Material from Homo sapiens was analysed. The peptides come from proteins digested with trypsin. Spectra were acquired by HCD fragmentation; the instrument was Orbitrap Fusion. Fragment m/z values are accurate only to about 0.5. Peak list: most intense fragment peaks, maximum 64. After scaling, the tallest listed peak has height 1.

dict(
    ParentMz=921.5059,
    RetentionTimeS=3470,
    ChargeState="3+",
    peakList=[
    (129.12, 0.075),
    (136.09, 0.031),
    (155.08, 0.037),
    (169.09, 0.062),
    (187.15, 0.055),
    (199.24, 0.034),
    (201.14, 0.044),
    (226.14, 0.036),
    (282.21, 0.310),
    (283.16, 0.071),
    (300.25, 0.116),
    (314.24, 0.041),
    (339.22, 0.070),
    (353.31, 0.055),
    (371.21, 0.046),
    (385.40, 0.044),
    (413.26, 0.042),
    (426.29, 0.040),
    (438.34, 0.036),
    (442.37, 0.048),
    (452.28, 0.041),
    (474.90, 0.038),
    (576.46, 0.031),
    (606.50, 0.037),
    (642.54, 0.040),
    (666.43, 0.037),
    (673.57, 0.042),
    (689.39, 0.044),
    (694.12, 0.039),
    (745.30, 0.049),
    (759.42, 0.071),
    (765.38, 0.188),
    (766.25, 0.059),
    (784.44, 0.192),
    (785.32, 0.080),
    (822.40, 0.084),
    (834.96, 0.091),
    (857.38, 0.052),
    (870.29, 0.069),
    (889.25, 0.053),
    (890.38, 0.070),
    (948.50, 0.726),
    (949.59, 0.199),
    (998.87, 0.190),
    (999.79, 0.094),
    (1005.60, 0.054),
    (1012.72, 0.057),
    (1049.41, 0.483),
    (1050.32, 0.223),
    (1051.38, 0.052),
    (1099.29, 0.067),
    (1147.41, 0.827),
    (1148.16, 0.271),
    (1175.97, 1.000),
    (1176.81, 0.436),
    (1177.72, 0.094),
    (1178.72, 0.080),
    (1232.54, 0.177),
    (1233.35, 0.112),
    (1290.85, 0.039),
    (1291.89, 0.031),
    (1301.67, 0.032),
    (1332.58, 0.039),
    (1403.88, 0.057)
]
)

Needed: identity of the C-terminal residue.
Arginine (R).

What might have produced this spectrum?
  VSLLGPVTTPEHQLLKTPSSSSLSQR [99%]

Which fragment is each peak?
339.22 (y6++), 426.29 (y8++), 948.50 (y9), 474.90 (y9++), 1290.85 (y12), 1403.88 (y13), 834.96 (y15++), 998.87 (y18++), 1147.41 (y21++), 765.38 (y21+++), 1175.97 (y22++), 1232.54 (y23++), 1332.58 (y25++), 187.15 (b2), 300.25 (b3), 413.26 (b4), 666.43 (b7), 169.09 (b2-H2O), 282.21 (b3-H2O), 452.28 (b5-H2O), 442.37 (a5), 784.44 (y22+++ or b15-H2O++), 1049.41 (y10 or y19++), 949.59 (y9 M+1), 1291.89 (y12 M+1)